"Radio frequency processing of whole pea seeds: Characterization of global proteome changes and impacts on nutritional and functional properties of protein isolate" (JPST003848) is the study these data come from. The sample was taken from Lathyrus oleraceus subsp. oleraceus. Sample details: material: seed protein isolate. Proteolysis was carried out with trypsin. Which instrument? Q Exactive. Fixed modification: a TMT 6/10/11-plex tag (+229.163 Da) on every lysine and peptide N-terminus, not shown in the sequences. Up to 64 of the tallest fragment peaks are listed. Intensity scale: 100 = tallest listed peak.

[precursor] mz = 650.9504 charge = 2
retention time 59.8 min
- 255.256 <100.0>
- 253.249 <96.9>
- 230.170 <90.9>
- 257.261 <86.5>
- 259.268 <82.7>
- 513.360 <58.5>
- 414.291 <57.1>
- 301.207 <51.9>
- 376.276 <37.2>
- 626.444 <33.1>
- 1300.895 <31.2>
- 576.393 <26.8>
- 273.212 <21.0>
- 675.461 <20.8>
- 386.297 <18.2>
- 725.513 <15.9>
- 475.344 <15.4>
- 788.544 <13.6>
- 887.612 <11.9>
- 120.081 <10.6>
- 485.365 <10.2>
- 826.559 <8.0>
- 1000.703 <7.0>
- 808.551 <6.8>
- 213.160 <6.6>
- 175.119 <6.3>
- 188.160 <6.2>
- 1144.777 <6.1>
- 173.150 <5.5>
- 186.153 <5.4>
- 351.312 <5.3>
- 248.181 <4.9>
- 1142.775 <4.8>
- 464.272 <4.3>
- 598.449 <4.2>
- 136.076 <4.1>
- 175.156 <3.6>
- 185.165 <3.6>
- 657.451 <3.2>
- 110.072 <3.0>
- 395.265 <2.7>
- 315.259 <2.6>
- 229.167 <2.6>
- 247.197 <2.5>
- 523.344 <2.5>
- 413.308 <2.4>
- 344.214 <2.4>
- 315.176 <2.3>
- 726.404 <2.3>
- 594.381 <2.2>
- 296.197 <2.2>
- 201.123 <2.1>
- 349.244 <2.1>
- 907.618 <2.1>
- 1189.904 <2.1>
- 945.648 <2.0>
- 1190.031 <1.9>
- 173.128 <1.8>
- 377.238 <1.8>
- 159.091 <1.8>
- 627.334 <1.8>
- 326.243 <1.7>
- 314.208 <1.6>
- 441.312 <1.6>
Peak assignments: 376.276 y1 +K; 475.344 y2 +V; 576.393 y3 +T; 675.461 y4 +V; 788.544 y5 +I; 887.612 y6 +V; 1000.703 y7 +I; 301.207 b1 +A; 414.291 b2 +I; 513.360 b3 +V; 626.444 b4 +I; 725.513 b5 +V; 826.559 b6 +T; 657.451 y4-H2O; 808.551 b6-H2O; 907.618 b7-H2O; 273.212 a1; 386.297 a2; 485.365 a3; 598.449 a4; 1300.895 p; 173.128 internal-VT-CO; 185.165 internal-IV-CO; 201.123 internal-VT; 213.160 internal-IV; 296.197 internal-IVT-H2O; 314.208 internal-IVT; 326.243 internal-IVI; 230.170 cleaved tag
Candidate: AIVIVTVK (confidence 0.99)
Modifications: only the fixed ones
Formula: C56[13C]8H115N11[15N]2O14
Precursor error: -2.5 ppm
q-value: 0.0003
Species: Pisum sativum